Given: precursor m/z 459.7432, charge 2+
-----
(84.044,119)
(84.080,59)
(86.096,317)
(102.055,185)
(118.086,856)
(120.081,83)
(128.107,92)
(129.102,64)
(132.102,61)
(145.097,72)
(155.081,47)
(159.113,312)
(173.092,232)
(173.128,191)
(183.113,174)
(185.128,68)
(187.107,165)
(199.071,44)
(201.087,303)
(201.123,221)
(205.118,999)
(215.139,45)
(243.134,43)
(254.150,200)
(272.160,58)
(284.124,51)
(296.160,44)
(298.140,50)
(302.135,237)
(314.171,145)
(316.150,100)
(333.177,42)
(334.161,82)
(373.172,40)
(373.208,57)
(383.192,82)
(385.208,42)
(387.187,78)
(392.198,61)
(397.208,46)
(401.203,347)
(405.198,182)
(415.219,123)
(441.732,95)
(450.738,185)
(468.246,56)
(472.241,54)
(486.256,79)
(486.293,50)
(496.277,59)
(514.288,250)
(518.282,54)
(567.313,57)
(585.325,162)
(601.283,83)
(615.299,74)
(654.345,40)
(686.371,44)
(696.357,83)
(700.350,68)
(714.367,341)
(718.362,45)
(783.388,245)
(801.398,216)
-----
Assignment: VTAEIAESV
Estimated confidence: 99%
Matched intensity: 84%
Backbone bonds with an ion: 7 of 8
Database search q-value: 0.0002
From protein: Alpha- and gamma-adaptin-binding protein p34 (AAGAB, Q6PD74)
Protein positions: 69-77
Species: Homo sapiens
Precursor neutral mass: 917.472 Da
Peak assignments: 84.044 -> imm. E-H2O | 86.096 -> imm. L/I | 102.055 -> imm. E | 118.086 -> y1 | 145.097 -> int(TA-CO) | 155.081 -> int(TA-H2O) | 173.092 -> int(TA) | 173.128 -> a2 | 183.113 -> b2-H2O | 185.128 -> int(IA) | 187.107 -> y2-H2O | 201.087 -> int(AE) | 201.123 -> b2 | 205.118 -> y2 | 215.139 -> int(EI-CO) | 243.134 -> int(EI) | 254.150 -> b3-H2O | 272.160 -> b3 | 284.124 -> int(TAE-H2O) | 296.160 -> int(AEI-H2O) | 302.135 -> int(TAE) | 314.171 -> int(AEI) | 316.150 -> y3-H2O | 334.161 -> y3 | 373.208 -> a4 | 383.192 -> b4-H2O | 385.208 -> int(AEIA) | 387.187 -> y4-H2O | 401.203 -> b4 | 405.198 -> y4 | 415.219 -> int(TAEI) | 450.738 -> prec-H2O++ | 486.293 -> a5 | 496.277 -> b5-H2O | 514.288 -> b5 | 518.282 -> y5 | 567.313 -> b6-H2O | 585.325 -> b6 | 686.371 -> a7 | 696.357 -> b7-H2O | 700.350 -> y7-H2O | 714.367 -> b7 | 718.362 -> y7 | 783.388 -> b8-H2O | 801.398 -> b8

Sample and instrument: In terms of species, the sample is from Homo sapiens. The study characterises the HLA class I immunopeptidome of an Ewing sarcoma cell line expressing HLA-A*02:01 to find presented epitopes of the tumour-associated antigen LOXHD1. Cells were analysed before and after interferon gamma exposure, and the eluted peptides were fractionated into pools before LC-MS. Recorded for this sample: run type: fraction series; strain: SK-N-MC expressing HLA-A*02:01; material: cells; health: Ewing sarcoma; treatment: interferon gamma; dose: 100 IU/mL; time: 24 h; extract: HLA class I peptides (bb7.2 immunoprecipitation); fraction: 5. The workflow contained no protease digestion step. Instrument = Orbitrap Fusion; fragmentation = HCD.